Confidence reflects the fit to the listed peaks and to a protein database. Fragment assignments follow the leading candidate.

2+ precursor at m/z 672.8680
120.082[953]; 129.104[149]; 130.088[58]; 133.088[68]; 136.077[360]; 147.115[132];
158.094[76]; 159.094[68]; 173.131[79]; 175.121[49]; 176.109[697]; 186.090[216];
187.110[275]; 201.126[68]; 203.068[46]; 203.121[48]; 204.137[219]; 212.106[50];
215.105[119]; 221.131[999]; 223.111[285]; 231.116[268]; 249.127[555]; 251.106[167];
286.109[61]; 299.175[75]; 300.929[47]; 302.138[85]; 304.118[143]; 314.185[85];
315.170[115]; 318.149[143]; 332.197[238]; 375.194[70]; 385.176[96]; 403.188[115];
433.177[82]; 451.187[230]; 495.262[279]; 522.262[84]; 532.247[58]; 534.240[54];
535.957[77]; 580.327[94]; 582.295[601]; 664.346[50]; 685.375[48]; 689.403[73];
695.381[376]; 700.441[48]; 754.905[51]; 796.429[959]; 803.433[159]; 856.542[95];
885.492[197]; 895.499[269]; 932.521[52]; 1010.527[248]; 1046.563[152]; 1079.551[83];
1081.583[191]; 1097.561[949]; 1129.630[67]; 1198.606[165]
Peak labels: 175.121 y1 +R, 689.403 y6, 1046.563 y9 +DEI, 580.327 y10++ +I, 186.090 b2 +NA, 299.175 b3 +I, 158.094 a2
Leading candidate: NAIDEIDKSIAR
Chance of being right: 0.90
Modifications: none; Formula: C56H97N17O21; Calculated monoisotopic mass: 1343.7045 Da; Matched intensity: 6%; Backbone bonds with an ion: 4 of 11; Residues whose order the peaks leave open: N1-A2, D4-I6, D7-A11
Further peaks fit a co-eluting peptide: FTSDVTLSYQGK, 2+, precursor 673.34. Ions: 147.115 y1, 204.137 y2, 249.127 b2, 332.197 y3, 451.187 b4, 495.262 y4, 582.295 y5, 695.381 y6, 796.429 y7, 895.499 y8, 1010.527 y9, 1097.561 y10, 1198.606 y11

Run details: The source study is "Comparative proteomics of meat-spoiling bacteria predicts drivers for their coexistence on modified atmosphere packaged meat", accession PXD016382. The sample: material: bacterial cells; medium: meat simulation medium; time: exponential growth phase. The peptides come from proteins digested with trypsin. The instrument in this experiment was Q Exactive HF-X; ions were fragmented by HCD.